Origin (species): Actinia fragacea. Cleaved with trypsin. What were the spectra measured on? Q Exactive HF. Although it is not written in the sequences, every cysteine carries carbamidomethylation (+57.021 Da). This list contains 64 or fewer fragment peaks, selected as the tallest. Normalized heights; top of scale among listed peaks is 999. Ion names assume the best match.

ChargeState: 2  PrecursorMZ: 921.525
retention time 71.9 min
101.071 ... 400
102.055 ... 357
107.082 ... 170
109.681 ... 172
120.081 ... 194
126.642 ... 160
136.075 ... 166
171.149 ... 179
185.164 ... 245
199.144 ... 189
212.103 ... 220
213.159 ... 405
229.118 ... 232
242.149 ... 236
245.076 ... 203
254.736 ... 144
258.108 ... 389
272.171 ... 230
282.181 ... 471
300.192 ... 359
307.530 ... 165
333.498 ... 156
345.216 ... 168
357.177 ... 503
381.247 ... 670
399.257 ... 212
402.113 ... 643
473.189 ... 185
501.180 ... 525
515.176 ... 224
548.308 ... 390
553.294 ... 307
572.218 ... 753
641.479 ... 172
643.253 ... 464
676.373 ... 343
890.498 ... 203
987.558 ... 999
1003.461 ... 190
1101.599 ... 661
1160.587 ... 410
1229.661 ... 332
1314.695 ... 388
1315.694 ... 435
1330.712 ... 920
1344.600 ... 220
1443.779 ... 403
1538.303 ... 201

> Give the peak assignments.
676.37 is y6 | 890.50 is y8 +TL | 987.56 is y9 +P | 1101.60 is y10 +N | 1229.66 is y11 +Q | 1330.71 is y12 +T | 1443.78 is y13 +I | 213.16 is b2 +VI | 300.19 is b3 +S | 399.26 is b4 +V | 282.18 is b3-18 | 381.25 is b4-18 | 185.16 is a2 | 101.07 is Imm-Q | 120.08 is Imm-F

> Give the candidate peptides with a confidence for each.
1. VISVITQNPTLFSGPLR [almost certain]

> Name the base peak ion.
The ion y9 accounts for m/z 987.558: the last 9 residues (PTLFSGPLR), charge 1+.

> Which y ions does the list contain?
y6, y8, y9, y10, y11, y12 and y13.